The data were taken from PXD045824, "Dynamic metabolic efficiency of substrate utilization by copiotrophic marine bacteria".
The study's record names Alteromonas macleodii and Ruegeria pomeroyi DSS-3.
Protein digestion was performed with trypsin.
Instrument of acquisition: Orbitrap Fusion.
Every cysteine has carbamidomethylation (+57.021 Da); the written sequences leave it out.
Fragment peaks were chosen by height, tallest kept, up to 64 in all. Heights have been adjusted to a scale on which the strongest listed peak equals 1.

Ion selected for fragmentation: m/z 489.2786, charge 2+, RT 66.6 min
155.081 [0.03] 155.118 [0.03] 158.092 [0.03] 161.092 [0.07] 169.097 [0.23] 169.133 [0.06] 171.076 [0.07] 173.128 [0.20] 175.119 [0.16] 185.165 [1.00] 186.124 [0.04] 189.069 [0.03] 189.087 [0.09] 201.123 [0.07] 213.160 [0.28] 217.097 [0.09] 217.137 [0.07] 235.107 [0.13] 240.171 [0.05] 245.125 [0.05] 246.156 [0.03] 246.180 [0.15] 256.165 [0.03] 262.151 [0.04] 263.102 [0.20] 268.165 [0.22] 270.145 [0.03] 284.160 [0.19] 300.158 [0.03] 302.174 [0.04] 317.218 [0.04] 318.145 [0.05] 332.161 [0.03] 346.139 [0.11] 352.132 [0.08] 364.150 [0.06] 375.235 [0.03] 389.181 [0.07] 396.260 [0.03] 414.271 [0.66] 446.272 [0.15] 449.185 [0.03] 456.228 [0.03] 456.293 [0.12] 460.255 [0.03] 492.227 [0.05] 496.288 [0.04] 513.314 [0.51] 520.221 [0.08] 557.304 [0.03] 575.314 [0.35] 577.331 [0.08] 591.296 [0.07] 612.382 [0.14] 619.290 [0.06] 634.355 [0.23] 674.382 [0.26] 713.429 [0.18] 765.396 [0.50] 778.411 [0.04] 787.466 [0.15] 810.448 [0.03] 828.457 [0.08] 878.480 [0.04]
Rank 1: VIMGYPAVK
How sure: very high, 99%
Close rivals: nothing close
Modified residues: none
Theoretical neutral mass: 976.5416 Da
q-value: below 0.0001
Protein match: UDP-3-O-acylglucosamine N-acyltransferase (lpxD, Q5LS40)
Position in protein: 320-328
Species: Ruegeria pomeroyi
Observed mass: 976.543 Da
Residues the ladder does not order: V8-K9
Peak identities: 185.165 is a2+; 213.160 is b2+; 246.180 is y2+; 268.165 is int(PAV); 317.218 is y3+; 318.145 is int(GYP); 332.161 is int(YPA); 352.132 is int(MGY); 389.181 is int(GYPA); 396.260 is y4-H2O+; 414.271 is y4+; 449.185 is int(MGYP); 577.331 is y5+; 634.355 is y6+; 765.396 is y7+; 878.480 is y8+
Probably co-isolated: STLVEAISR [z=2] - 175.119 is y1+; 189.087 is b2+; 262.151 is y2+; 375.235 is y3+; 446.272 is y4+; 575.314 is y5+; 674.382 is y6+; 787.466 is y7+